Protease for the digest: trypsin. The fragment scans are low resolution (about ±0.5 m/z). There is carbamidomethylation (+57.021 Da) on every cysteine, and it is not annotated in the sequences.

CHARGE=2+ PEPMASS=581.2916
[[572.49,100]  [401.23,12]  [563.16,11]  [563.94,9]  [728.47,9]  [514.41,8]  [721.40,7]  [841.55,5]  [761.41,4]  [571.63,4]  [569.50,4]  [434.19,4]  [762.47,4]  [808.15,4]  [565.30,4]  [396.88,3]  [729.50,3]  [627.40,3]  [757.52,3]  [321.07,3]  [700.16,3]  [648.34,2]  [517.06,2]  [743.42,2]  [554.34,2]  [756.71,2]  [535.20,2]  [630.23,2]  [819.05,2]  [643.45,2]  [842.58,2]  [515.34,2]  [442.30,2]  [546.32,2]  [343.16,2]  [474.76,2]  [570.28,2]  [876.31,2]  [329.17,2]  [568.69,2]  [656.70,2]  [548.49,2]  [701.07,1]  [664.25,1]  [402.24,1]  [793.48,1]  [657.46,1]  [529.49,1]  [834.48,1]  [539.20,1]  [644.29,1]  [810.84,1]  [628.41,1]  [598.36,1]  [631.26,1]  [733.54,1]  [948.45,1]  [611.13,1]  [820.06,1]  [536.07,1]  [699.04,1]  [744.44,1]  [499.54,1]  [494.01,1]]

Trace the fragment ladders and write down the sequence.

The precursor is at m/z 581.2916, its charge is 2+, and its neutral mass is 1160.569 Da.

Starting from water plus a proton (19.018), the y series reads from the C-terminus:
y(n) 401.23: +382.21 = a gap, not read here
y(n) 514.41: +113.18 = L/I
y(n) 627.40: +112.99 = L/I
y(n) 728.47: +101.07 = T
y(n) 841.55: +113.08 = L/I
End of the y ladder to MH+: 320.03 = a gap consistent with C(+57.02) + C(+57.02)

Reading from the N-terminal end, the b series starts at a proton (1.007):
b2 321.07: +320.06 = a gap consistent with C(+57.02) + C(+57.02)
b3 434.19: +113.12 = L/I
b4 535.20: +101.01 = T
b5 648.34: +113.14 = L/I
b6 761.41: +113.07 = L/I
MH+ less water exceeds the last b ion by 382.16, corresponding to a gap, not read here

From these steps alone: {320.06}LTLL{382.21}. L is written for L/I.

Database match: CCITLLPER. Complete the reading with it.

- C(cam)C(cam): calculated 320.061, observed 320.06
- PER: calculated 382.196, observed 382.21
The whole peptide comes to 1160.568 Da, against 1160.569 measured.

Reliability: almost certain, 99%
Peak annotations: 321.07 [b2+] | 401.23 [y3+] | 402.24 [y3+ iso1] | 434.19 [b3+] | 514.41 [y4+] | 515.34 [y4+ iso1] | 535.20 [b4+] | 572.49 [precursor-H2O++] | 627.40 [y5+] | 628.41 [y5+ iso1] | 630.23 [b5-H2O+] | 648.34 [b5+] | 728.47 [y6+] | 729.50 [y6+ iso1] | 743.42 [b6-H2O+] | 744.44 [b6-H2O+ iso1] | 761.41 [b6+] | 841.55 [y7+] | 842.58 [y7+ iso1]